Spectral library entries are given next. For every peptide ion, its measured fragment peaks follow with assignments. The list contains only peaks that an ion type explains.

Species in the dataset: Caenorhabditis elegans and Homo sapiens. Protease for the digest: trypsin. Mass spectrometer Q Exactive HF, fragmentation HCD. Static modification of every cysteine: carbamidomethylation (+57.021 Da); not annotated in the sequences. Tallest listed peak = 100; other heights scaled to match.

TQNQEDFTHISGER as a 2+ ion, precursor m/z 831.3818
[120.081]=9 = Imm-F; [158.093]=9 = y1-NH3; [169.061]=12 = internal GE-H2O; [175.119]=69 = y1; [183.113]=8 = internal IS-H2O; [187.072]=6 = internal GE
[201.124]=11 = internal IS; [202.119]=10 = a2; [212.102]=14 = b2-H2O; [213.087]=9 = b2-NH3; [230.114]=95 = b2; [243.110]=29 = internal QN
[258.109]=7 = internal QE; [258.143]=8 = internal ISG; [304.163]=9 = y2; [327.131]=14 = b3-NH3; [344.157]=23 = b3; [361.180]=43 = y3
[448.214]=100 = y4; [472.210]=10 = b4; [561.299]=45 = y5; [650.797]=10 = y11-H2O^2; [651.296]=18 = b11^2; [698.359]=63 = y6
[716.826]=19 = y12^2; [771.855]=9 = y13-H2O^2; [772.344]=9 = y13-NH3^2; [799.410]=52 = y7; [946.475]=60 = y8; [1061.503]=66 = y9
[1172.527]=12 = y10-H2O; [1190.544]=64 = y10; [1214.545]=10 = b10; [1301.575]=15 = b11; [1318.592]=30 = y11; [1432.641]=72 = y12
Certainty: almost certain, 99%

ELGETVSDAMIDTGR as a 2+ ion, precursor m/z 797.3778
[175.119]=58 = y1; [215.139]=100 = a2; [225.123]=23 = b2-H2O; [232.141]=10 = y2; [243.134]=22 = b2; [270.108]=36 = internal GET-H2O
[282.146]=11 = b3-H2O; [288.119]=48 = internal GET; [300.157]=18 = b3; [333.189]=58 = y3; [401.205]=13 = internal LGET; [448.217]=21 = y4
[561.300]=14 = y5; [692.346]=18 = y6; [763.378]=40 = y7; [878.409]=28 = y8; [965.438]=96 = y9; [1064.509]=43 = y10
[1165.551]=51 = y11; [1351.614]=24 = y13
Certainty: almost certain, 99%

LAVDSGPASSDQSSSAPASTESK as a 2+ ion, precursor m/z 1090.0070
[157.135]=9 = a2; [169.098]=5 = internal PA; [171.113]=5 = internal AV; [185.128]=23 = b2; [216.135]=5 = y2-H2O; [234.145]=18 = y2
[242.116]=4 = internal SGP; [256.128]=8 = internal PAS; [286.139]=4 = internal AVD; [313.149]=5 = internal SGPA; [345.177]=10 = y3-H2O; [399.229]=4 = b4
[464.235]=15 = y4; [486.221]=7 = internal PASTE; [543.282]=5 = b6; [551.269]=21 = y5; [573.255]=7 = internal PASTES; [622.306]=6 = y6
[701.345]=10 = y7-H2O; [711.356]=6 = b8; [719.358]=100 = y7; [790.403]=19 = y8; [818.876]=4 = y17^2; [877.421]=13 = y9
[882.375]=4 = y19-NH3^2; [964.447]=13 = y10; [1000.472]=8 = b11; [1051.486]=16 = y11; [1162.514]=5 = y12-NH3; [1179.545]=8 = y12
[1294.572]=11 = y13; [1381.593]=23 = y14; [1468.650]=21 = y15; [1636.708]=19 = y17; [1693.750]=7 = y18; [1694.752]=11 = y18 13C
[1780.757]=6 = y19; [1781.764]=7 = y19 13C
Certainty: almost certain, 99%

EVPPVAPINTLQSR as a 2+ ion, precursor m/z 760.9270
[175.119]=20 = y1; [201.123]=16 = a2; [211.108]=4 = b2-H2O; [229.117]=10 = b2; [268.165]=11 = internal PVA; [294.182]=12 = internal VPP
[326.172]=5 = b3; [365.220]=19 = internal PPVA; [464.764]=6 = y8^2; [500.282]=5 = y9^2; [598.346]=12 = y11^2; [646.871]=100 = y12^2
[718.377]=5 = y6; [928.526]=36 = y8; [999.561]=17 = y9; [1098.639]=6 = y10; [1195.689]=14 = y11
Certainty: almost certain, 99%

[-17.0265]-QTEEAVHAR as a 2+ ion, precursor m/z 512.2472
[72.081]=25 = Imm-V; [74.061]=26 = Imm-T; [84.045]=23 = a1; [101.072]=10 = Imm-Q; [102.056]=94 = Imm-E; [110.072]=71 = Imm-H
[112.087]=9 = Imm-R-NH3; [158.093]=14 = y1-NH3; [175.119]=78 = y1; [185.092]=34 = a2; [195.075]=15 = b2-H2O; [213.087]=35 = b2
[229.131]=7 = y2-NH3; [241.646]=10 = y4^2; [246.156]=53 = y2; [277.164]=10 = y5^2; [312.117]=12 = internal EEA-H2O; [324.119]=22 = b3-H2O
[330.128]=13 = internal EEA; [332.680]=19 = y6-H2O^2; [342.128]=27 = b3; [366.190]=11 = y3-NH3; [383.215]=100 = y3; [397.200]=9 = y7-H2O^2
[471.173]=30 = b4; [482.284]=48 = y4; [542.211]=9 = b5; [553.322]=64 = y5; [664.354]=8 = y6-H2O; [682.366]=27 = y6
[811.403]=7 = y7
Certainty: almost certain, 99%

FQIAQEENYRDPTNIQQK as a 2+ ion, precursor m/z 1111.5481
[200.104]=5 = internal AQ; [242.150]=5 = internal QI; [244.095]=4 = internal EN; [257.162]=16 = y2-H2O; [258.145]=22 = y2-NH3; [259.109]=10 = b2-NH3
[275.171]=14 = y2; [276.134]=100 = b2; [313.151]=3 = internal PTN; [313.189]=6 = internal QIA; [385.219]=23 = y3-H2O; [386.204]=24 = y3-NH3
[389.218]=26 = b3; [403.229]=14 = y3; [432.264]=3 = a4; [460.256]=10 = b4; [516.318]=10 = y4; [571.290]=3 = b5-NH3
[630.355]=9 = y5; [682.353]=5 = internal PTNIQQ; [717.363]=4 = b6; [753.375]=4 = y12^2; [811.439]=4 = y7-NH3; [828.464]=29 = y7
[845.387]=3 = b14-NH3^2; [901.924]=4 = b15-NH3^2; [910.446]=5 = b15^2; [917.437]=10 = y15^2; [965.465]=7 = b16-H2O^2; [973.982]=11 = y16^2
[1099.584]=5 = y9; [1102.527]=4 = parent-H2O^2; [1103.034]=12 = parent-NH3^2; [1262.657]=6 = y10; [1279.597]=4 = b10; [1376.689]=12 = y11
[1394.635]=38 = b11; [1488.690]=7 = y12-NH3; [1505.734]=13 = y12; [1592.753]=7 = b13; [1617.752]=8 = y13-NH3; [1634.765]=14 = y13
[1706.785]=19 = b14; [1745.803]=7 = y14-NH3; [1762.838]=10 = y14; [1791.863]=19 = a15; [1816.873]=6 = y15-NH3; [1819.862]=17 = b15
[1833.876]=19 = y15; [1919.920]=5 = a16; [1946.934]=6 = y16; [1947.945]=20 = b16
Certainty: almost certain, 99%